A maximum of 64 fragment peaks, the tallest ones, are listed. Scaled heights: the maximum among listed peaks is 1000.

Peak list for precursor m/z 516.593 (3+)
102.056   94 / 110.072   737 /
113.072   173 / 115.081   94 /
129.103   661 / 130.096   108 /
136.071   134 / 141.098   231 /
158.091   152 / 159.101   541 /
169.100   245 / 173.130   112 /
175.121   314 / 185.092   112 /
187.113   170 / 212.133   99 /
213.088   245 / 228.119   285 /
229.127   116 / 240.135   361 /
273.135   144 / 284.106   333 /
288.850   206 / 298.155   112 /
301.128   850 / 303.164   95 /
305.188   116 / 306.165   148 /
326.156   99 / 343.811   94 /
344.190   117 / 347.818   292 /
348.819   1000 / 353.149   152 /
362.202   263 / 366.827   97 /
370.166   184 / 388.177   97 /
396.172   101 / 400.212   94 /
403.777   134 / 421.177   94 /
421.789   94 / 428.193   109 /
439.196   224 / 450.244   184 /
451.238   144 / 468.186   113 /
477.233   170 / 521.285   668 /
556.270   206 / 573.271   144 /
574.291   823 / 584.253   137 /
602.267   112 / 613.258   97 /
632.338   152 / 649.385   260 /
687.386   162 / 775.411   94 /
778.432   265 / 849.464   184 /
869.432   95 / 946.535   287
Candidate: YHSVDPAEKAFGAR (confidence 0.99)
Mods: none; Molecular formula: C69H102N20O21; Theoretical neutral mass: 1546.7528 Da; Intensity explained: 33%; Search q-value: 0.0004; Protein match: 2-methylcitrate dehydratase 2 (prpD2, Q8NSL3); Location: 402-415; Protein's organism: Corynebacterium glutamicum; Measured neutral mass: 1546.757 Da
Explained peaks: imm E = 102.056, imm H = 110.072, y1-NH3 = 158.091, y1 = 175.121, y2-NH3 = 229.127, a2 = 273.135, b2 = 301.128, internal HSVD = 439.196, y4 = 450.244, y5 = 521.285, b5-H2O = 584.253, b5 = 602.267, y6 = 649.385, y7 = 778.432, y8 = 849.464, y9 = 946.535

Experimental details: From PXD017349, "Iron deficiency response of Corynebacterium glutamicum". The analysed material came from Corynebacterium glutamicum ATCC 13032. Proteins were subjected to digestion with trypsin. Instrument | TripleTOF 6600.